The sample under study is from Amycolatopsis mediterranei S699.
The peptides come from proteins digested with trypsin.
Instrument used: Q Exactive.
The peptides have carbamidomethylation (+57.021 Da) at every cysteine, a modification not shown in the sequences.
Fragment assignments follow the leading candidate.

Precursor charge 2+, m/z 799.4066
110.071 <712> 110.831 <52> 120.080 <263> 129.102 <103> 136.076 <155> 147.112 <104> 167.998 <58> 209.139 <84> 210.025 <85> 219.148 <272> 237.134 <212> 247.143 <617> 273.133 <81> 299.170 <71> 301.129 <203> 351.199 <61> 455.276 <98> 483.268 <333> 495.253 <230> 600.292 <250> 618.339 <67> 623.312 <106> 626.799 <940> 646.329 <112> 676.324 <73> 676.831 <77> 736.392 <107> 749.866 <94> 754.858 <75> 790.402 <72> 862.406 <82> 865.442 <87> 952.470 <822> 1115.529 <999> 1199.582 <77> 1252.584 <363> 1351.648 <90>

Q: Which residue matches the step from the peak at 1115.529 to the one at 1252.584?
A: The residue mass of histidine (H) is 137.059, which matches the gap of 137.055.

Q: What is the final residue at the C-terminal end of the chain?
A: K (lysine).

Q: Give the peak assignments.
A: y1 (147.112) | y3 (351.199) | y5 (495.253) | y6 (623.312) | y7 (736.392) | y8 (865.442) | y9 (952.470) | y10 (1115.529) | y11 (1252.584) | y11++ (626.799) | y12 (1351.648) | y12++ (676.324) | y13++ (749.866) | b2 (247.143) | b4 (483.268) | b5 (646.329) | b7 (862.406) | y1-H2O (129.102) | a2 (219.148) | a4 (455.276) | a5 (618.339) | precursor-H2O++ (790.402) | internal-VH-CO (209.139) | internal-VH (237.134) | internal-HY-CO (273.133) | internal-IQG (299.170) | internal-HY (301.129) | immonium H (110.071) | immonium F (120.080) | immonium Y (136.076) | y12++ isotope (676.831)

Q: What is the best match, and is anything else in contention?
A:
1. VFVHYSEIQGSGFK | confident, 99%

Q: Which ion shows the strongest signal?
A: The ion y10 accounts for m/z 1115.529: the last 10 residues (YSEIQGSGFK), charge 1+.

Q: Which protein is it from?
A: Cold shock protein CspA (RAM_23000, A0A9R0U9V4), residues 27 to 40.

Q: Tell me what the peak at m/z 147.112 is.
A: Ion: y1. m/z: 147.112. Corresponds to the last residue (K), charge 1+.

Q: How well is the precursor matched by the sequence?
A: The theoretical m/z is 799.4041, which gives an error of +3.1 ppm.